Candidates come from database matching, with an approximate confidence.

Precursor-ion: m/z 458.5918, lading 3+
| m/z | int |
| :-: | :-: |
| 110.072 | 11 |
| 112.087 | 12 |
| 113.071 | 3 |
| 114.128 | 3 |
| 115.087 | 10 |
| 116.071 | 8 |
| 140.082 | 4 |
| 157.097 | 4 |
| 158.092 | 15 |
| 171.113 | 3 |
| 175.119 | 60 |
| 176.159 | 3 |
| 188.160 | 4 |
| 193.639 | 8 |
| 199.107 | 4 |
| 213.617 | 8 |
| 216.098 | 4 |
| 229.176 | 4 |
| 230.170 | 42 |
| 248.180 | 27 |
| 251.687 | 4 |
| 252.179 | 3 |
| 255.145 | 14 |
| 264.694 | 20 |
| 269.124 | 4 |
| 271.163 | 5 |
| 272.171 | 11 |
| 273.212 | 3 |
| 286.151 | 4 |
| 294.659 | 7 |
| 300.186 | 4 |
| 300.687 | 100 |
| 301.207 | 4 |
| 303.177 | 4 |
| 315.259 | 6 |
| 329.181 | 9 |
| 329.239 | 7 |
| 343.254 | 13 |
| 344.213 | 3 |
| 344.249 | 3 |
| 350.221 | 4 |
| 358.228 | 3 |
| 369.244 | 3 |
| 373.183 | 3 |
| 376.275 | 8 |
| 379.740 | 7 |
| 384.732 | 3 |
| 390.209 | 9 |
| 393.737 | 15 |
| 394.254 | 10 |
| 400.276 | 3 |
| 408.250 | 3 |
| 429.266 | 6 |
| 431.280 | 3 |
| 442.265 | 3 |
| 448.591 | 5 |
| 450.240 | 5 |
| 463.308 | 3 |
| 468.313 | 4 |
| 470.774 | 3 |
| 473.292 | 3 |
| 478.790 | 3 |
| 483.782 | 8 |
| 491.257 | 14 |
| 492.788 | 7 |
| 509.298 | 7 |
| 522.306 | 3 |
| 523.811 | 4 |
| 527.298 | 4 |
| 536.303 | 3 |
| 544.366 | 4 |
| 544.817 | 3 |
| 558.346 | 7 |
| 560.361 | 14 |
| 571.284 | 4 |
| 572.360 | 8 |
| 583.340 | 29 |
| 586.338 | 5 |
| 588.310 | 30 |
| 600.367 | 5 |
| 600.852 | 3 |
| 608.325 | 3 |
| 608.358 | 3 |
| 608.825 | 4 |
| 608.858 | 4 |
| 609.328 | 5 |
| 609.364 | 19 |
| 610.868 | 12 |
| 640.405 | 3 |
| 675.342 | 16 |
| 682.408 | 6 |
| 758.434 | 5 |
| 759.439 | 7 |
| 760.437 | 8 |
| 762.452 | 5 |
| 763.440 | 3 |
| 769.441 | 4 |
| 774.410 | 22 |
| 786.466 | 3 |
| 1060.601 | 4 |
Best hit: [+229.1629]-NLLESERAGR
Posterior probability: 90%
Elemental formula: C54[13C]4H101N18[15N]O19
Calculated mass: 1372.7626 Da
Precursor error: -6.5 ppm
Intensity explained: 27%
Bond coverage: 5 of 9
From protein: Teneurin-3 (TENM3, A0A3Q2HLA4)
Organism: Equus caballus
Observed mass: 1372.754 Da
Stretches of unproven order: L2-E4, E6-R7, A8-G9
Fragment ions: Imm-R-NH3 112.09, y1-NH3 158.09, y1 175.12, intact tag 230.17, y3-NH3 286.15, y5++ 294.66, y3 303.18, y6-H2O++ 329.18, b1 344.21, int(SER) 373.18, y8-H2O++ 450.24, b7-H2O++ 527.30, b7++ 536.30, y5-NH3 571.28, y5 588.31, y6 675.34, b4-NH3 682.41, b5-NH3 769.44, b5 786.47

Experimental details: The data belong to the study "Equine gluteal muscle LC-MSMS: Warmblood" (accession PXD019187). Organism(s): Equus caballus. Snap-frozen gluteal muscle in RIPA buffer; FASP trypsin digest; C18 desalting; TMT10 labelling, pooled; OFFGEL fractionation into 12 fractions; EASY-nLC 1200 C18 nano-LC; Q Exactive HF-X, top 20 HCD. Experimental condition: strain: Warmblood; material: gluteus medius muscle; mixed groups: myofibrillar myopathy and control horses in one TMT10 set; extract: RIPA buffer protein extract, tryptic peptides. For digestion, trypsin was used.